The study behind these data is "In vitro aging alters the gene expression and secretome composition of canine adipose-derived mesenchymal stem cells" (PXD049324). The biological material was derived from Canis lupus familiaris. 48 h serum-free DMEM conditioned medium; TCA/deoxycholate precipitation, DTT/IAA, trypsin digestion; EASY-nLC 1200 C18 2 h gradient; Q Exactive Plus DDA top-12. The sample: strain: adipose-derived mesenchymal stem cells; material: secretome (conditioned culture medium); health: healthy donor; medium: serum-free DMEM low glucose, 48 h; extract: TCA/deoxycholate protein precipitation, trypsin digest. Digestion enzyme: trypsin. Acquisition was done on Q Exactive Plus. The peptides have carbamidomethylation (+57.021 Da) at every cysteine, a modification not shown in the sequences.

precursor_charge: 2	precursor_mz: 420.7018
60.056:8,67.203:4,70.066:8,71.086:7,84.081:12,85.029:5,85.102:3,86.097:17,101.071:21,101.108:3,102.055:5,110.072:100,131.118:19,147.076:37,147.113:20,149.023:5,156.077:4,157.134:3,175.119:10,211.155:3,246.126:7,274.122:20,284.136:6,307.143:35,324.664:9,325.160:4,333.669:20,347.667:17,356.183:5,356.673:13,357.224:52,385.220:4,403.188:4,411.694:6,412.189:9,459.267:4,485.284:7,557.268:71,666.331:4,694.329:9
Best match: RVEGDHQ - 0.65
Measured neutral mass: 839.389 Da
Fragment matches: 147.076 (y1); 284.136 (y2); 385.220 (b3); 557.268 (b5); 694.329 (b6); 347.667 (b6²⁺); 357.224 (a3); 666.331 (a6); 411.694 (prec-H2O²⁺); 412.189 (prec-NH3²⁺); 101.071 (immonium Q); 102.055 (immonium E); 110.072 (immonium H)